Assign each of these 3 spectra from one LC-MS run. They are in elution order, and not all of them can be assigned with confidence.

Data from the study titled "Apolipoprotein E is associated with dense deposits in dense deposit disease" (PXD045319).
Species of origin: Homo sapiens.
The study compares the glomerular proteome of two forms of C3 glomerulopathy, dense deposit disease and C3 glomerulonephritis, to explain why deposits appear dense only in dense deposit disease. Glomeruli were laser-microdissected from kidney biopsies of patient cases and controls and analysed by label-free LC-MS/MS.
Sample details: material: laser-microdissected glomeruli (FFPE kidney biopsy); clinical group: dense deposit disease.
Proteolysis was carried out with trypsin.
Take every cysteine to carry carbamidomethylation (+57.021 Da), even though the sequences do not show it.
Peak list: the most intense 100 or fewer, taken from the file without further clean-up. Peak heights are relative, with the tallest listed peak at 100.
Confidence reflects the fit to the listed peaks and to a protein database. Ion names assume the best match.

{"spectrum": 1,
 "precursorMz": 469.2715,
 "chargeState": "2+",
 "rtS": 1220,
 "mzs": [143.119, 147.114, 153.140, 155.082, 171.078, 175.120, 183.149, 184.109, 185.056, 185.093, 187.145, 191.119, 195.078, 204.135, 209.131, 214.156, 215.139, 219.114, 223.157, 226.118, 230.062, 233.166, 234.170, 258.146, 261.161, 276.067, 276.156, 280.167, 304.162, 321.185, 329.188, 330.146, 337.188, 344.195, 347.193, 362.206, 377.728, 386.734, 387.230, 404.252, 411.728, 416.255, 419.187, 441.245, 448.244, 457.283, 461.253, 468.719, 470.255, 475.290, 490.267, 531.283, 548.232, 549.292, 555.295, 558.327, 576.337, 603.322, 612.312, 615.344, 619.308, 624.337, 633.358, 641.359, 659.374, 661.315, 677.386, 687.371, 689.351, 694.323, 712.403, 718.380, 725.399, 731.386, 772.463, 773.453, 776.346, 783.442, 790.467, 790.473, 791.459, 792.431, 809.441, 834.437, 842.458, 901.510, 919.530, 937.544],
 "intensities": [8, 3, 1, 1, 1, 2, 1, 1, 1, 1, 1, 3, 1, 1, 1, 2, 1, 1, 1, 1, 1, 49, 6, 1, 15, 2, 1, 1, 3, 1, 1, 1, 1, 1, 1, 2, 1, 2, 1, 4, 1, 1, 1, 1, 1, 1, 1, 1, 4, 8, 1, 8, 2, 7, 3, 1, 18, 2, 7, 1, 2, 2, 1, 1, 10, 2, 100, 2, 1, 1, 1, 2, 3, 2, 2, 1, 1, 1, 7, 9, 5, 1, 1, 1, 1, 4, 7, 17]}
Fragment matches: none made
Best candidate: no confident match

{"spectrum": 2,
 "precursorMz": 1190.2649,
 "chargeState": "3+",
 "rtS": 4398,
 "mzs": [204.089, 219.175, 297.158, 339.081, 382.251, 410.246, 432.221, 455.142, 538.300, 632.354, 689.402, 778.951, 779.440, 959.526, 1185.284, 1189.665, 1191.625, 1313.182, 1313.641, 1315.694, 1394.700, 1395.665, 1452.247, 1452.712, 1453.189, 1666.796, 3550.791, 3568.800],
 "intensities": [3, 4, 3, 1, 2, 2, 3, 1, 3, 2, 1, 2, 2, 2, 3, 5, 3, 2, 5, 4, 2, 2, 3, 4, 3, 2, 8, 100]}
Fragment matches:
m/z 3568.800: p
m/z 1315.694: y12
m/z 432.221: y4
m/z 538.300: b6
m/z 297.158: b4
m/z 1313.182: y23 2+
m/z 778.951: y14 2+
m/z 1394.700: y24 2+
m/z 410.246: b5
m/z 959.526: y9
m/z 632.354: y6
m/z 382.251: a5
Best candidate: GPAAIQKN(deam)YSPYYNTIDDLKDQIVDLTVGNNK
Reliability: moderate
Alternative assignments: nothing close

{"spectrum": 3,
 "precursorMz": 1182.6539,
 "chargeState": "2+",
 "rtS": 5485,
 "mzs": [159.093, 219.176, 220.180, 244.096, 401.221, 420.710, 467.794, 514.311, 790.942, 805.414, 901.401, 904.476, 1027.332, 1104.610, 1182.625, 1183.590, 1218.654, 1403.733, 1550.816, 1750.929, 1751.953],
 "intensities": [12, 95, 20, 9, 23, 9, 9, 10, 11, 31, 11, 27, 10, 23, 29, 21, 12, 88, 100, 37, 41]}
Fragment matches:
m/z 1550.816: y14
m/z 1403.733: y13
m/z 1750.929: y16
m/z 805.414: y7
m/z 904.476: y8
m/z 1104.610: y10
m/z 401.221: b3
m/z 159.093: immonium W
m/z 514.311: b4
Best candidate: LTWLVSLFGELSLVSATLEER as its M+1 isotope
Reliability: strong
Alternative assignments: nothing close
Modifications: none; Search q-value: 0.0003